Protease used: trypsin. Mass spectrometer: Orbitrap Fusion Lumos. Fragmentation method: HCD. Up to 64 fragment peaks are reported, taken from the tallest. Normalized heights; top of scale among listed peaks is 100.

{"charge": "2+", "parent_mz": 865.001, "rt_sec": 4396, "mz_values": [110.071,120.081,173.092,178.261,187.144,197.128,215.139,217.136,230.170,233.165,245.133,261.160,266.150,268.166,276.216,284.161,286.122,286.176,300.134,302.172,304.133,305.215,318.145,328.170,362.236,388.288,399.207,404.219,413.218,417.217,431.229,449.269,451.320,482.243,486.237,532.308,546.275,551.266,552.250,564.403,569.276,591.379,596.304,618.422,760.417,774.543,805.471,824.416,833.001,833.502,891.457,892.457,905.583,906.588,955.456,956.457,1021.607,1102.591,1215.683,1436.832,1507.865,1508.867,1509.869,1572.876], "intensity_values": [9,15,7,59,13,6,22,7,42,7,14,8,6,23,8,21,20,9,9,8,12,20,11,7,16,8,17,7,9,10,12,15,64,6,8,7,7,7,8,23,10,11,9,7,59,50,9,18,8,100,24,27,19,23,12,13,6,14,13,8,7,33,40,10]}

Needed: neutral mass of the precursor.
It comes to 1727.987 Da, via (m/z − 1.00728) × 2.

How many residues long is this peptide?
Residues: 10.

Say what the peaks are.
* 451.320 = y1 +K[+304.2071]
* 564.403 = y2 +L
* 774.543 = y4 +PL
* 905.583 = y5 +M
* 362.236 = b1 +[+304.2071]-G
* 449.269 = b2 +S
* 596.304 = b3 +M[+15.9949]
* 824.416 = b5 +ID
* 955.456 = b6 +M
* 532.308 = b3-CH4SO
* 760.417 = b5-CH4SO
* 891.457 = b6-CH4SO
* 833.001 = p-CH4SO^2
* 305.215 = whole tag
* 956.457 = b6 iso1

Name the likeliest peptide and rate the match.
#1 [+304.2071]-GSM[+15.9949]IDMPLLK[+304.2071]: 99%

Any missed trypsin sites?
No site was missed.

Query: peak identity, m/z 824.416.
That peak, m/z 824.416, is b5: the first 5 residues (GSMID), charge 1+.

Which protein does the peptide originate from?
Citramalyl-CoA lyase, mitochondrial (Clybl, Q8R4N0), residues 314 to 323; it is shared, with other genes numbering 1.

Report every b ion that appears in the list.
b1, b2, b3, b5 and b6.